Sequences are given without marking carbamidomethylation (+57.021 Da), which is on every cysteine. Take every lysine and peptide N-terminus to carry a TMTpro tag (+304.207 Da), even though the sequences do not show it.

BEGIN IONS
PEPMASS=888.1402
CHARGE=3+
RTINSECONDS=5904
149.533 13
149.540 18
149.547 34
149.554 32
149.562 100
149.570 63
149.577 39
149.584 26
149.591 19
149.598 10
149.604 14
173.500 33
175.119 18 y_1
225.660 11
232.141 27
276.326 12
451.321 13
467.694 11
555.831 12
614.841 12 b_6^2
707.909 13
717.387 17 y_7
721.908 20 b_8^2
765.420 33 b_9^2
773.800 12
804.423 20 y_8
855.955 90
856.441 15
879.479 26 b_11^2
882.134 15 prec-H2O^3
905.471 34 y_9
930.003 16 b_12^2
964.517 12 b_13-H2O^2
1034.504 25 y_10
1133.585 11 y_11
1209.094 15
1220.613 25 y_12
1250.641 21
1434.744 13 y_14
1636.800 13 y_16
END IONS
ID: SKSDSDTLSVETSPSSVATR
Assignment confidence: fairly confident, 90%
Other possibilities: -
Modified residues: only the fixed ones
Molecular formula: C98[13C]14H190N26[15N]4O43
Matched intensity: 32%
Bond coverage: 9 of 19
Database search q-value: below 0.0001
Neutral mass: 2661.399 Da
Order taken from the database: S1-D4, S5-D6, T7-L8, P14-T19

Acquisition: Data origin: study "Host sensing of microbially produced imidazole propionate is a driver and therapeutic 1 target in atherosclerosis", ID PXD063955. Sample source (organism): Mus musculus. The digesting enzyme was trypsin. Which instrument and fragmentation? Orbitrap Fusion and HCD.